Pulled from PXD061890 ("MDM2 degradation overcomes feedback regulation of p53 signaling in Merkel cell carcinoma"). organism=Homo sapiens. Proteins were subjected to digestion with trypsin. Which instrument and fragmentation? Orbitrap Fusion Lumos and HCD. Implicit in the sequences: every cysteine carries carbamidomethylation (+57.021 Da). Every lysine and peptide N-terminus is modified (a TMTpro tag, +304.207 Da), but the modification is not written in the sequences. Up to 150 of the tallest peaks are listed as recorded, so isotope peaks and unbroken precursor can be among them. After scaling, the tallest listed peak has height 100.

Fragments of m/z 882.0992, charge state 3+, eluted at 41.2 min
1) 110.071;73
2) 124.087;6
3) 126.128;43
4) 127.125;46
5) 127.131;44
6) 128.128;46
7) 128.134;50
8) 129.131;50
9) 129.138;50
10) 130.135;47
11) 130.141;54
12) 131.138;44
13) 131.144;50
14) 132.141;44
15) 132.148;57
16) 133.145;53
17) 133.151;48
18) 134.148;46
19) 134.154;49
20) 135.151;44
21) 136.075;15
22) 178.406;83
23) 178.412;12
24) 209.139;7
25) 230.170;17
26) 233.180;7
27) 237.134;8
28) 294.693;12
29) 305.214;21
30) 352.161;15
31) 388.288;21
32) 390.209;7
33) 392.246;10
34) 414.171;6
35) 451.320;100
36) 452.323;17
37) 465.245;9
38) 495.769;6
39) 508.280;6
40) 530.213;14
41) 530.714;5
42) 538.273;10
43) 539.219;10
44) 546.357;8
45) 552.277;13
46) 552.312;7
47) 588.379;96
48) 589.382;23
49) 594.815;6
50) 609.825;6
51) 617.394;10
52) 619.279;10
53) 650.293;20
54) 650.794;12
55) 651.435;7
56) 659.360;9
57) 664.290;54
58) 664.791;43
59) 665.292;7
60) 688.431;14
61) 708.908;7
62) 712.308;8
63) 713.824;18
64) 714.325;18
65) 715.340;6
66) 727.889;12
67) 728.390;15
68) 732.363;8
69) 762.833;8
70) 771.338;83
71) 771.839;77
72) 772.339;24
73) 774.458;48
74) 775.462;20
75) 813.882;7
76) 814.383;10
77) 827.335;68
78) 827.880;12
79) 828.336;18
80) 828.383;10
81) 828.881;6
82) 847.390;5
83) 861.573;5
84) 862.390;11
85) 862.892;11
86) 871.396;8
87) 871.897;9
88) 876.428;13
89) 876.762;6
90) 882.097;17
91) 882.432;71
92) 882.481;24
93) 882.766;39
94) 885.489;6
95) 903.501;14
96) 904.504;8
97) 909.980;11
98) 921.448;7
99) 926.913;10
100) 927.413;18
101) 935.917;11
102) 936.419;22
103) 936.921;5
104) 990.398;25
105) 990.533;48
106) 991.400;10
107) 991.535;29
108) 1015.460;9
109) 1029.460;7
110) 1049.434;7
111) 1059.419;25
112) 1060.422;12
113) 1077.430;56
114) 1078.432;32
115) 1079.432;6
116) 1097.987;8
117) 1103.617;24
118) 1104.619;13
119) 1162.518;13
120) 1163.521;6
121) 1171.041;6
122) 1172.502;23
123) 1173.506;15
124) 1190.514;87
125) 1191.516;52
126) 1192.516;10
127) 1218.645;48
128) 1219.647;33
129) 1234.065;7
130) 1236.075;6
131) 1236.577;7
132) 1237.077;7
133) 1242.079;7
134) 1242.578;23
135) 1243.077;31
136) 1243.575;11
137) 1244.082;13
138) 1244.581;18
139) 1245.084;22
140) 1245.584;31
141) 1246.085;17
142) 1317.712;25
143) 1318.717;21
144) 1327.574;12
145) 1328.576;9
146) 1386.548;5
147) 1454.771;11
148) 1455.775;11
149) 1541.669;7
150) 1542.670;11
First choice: SCCDYSLHVDISEWHK
Match confidence: very strong
Mods: only the fixed ones
Formula: C103[13C]14H176N26[15N]4O35S2
Share of listed intensity explained: 79%
Bonds covered: 15 of 15
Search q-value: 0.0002
Organism: Homo sapiens
Order not shown by the fragments: none
Peak identities: 110.071 -> H immonium | 126.128 -> reporter | 127.125 -> reporter | 127.131 -> reporter | 128.128 -> reporter | 128.134 -> reporter | 129.131 -> reporter | 129.138 -> reporter | 130.135 -> reporter | 130.141 -> reporter | 131.138 -> reporter | 131.144 -> reporter | 132.141 -> reporter | 132.148 -> reporter | 133.145 -> reporter | 133.151 -> reporter | 134.148 -> reporter | 134.154 -> reporter | 135.151 -> reporter | 136.075 -> Y immonium | 209.139 -> int HV-CO | 237.134 -> int HV | 294.693 -> y2²⁺ | 305.214 -> whole tag | 352.161 -> int HVD | 392.246 -> b1 | 451.320 -> y1 | 452.323 -> y1+i | 465.245 -> int LHVD | 495.769 -> y5²⁺ | 552.277 -> b2 | 552.312 -> y6²⁺ | 588.379 -> y2 | 589.382 -> y2+i | 609.825 -> y7²⁺ | 659.360 -> y8²⁺ | 664.290 -> b8²⁺ | 664.791 -> b8²⁺+i | 665.292 -> b8²⁺+2i | 712.308 -> b3 | 713.824 -> b9²⁺ | 714.325 -> b9²⁺+i | 727.889 -> y9²⁺ | 728.390 -> y9²⁺+i | 771.338 -> b10²⁺ | 771.839 -> b10²⁺+i | 772.339 -> b10²⁺+2i | 774.458 -> y3 | 775.462 -> y3+i | 827.335 -> b4 | 827.880 -> b11²⁺ | 828.336 -> b4+i | 828.383 -> b11²⁺+i | 828.881 -> b11²⁺+2i | 862.390 -> b12-H2O²⁺ | 862.892 -> b12-H2O²⁺+i | 871.396 -> b12²⁺ | 871.897 -> b12²⁺+i | 876.428 -> precursor-NH3³⁺ | 876.762 -> precursor-NH3³⁺+i | 882.097 -> precursor³⁺ | 885.489 -> y4-H2O | 903.501 -> y4 | 904.504 -> y4+i | 926.913 -> b13-H2O²⁺ | 927.413 -> b13-H2O²⁺+i | 935.917 -> b13²⁺ | 936.419 -> b13²⁺+i | 936.921 -> b13²⁺+2i | 990.398 -> b5 | 990.533 -> y5 | 991.400 -> b5+i | 991.535 -> y5+i | 1049.434 -> a6 | 1059.419 -> b6-H2O | 1060.422 -> b6-H2O+i | 1077.430 -> b6 | 1078.432 -> b6+i | 1079.432 -> b6+2i | 1103.617 -> y6 | 1104.619 -> y6+i | 1162.518 -> a7 | 1163.521 -> a7+i | 1172.502 -> b7-H2O | 1173.506 -> b7-H2O+i | 1190.514 -> b7 | 1191.516 -> b7+i | 1192.516 -> b7+2i | 1218.645 -> y7 | 1219.647 -> y7+i | 1317.712 -> y8 | 1318.717 -> y8+i | 1327.574 -> b8 | 1328.576 -> b8+i | 1454.771 -> y9 | 1455.775 -> y9+i | 1541.669 -> b10 | 1542.670 -> b10+i